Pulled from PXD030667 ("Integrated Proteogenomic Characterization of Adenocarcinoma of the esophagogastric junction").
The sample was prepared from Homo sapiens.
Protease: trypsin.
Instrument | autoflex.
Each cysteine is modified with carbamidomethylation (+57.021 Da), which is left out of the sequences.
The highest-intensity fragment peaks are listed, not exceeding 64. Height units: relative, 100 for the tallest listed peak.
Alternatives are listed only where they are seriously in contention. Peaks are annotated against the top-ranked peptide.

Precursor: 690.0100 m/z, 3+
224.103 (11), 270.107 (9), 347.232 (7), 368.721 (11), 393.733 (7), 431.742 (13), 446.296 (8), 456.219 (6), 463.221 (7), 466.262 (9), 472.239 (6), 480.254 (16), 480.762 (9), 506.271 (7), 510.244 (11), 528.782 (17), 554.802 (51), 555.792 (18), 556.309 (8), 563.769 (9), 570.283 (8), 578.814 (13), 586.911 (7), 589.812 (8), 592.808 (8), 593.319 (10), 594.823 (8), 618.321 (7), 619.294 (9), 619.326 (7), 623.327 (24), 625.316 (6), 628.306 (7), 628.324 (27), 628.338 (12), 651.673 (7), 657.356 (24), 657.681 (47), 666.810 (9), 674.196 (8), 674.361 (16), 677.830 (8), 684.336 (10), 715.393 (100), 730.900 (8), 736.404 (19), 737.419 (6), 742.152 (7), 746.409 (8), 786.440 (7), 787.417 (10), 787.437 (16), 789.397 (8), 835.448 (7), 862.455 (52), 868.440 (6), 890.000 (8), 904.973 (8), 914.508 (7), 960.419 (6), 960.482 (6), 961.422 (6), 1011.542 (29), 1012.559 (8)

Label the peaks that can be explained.
mz,ion
347.232,y3+ +SLK
446.296,y4+ +V
715.393,y7+ +PGD
786.440,y8+ +A
914.508,y9+ +Q
1011.542,y10+ +P
506.271,y10++
554.802,y11++ +P
666.810,y13++ +GS(+79.97)
510.244,b4+
623.327,b5+ +L
736.404,b6+ +L
960.419,b8+ +GS(+79.97)
674.361,y14-H3PO4++
730.900,y15-H3PO4++
862.455,b8-H3PO4+
480.254,b9-H3PO4++
528.782,b10-H3PO4++
592.808,b11-H3PO4++
628.338,b12-H3PO4++
657.356,p-H3PO4+++
684.336,p-NH3+++
270.107,PGD internal
961.422,b8+ isotope

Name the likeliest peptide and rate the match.
PQFHLLGS(+79.97)PPQAPGDVSLK (99%)

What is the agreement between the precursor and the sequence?
We calculate m/z 690.0136, so the error is -5.3 ppm.

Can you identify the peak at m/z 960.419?
The identity of the m/z 960.419 peak is b8+: the first 8 residues (PQFHLLGS), charge 1+.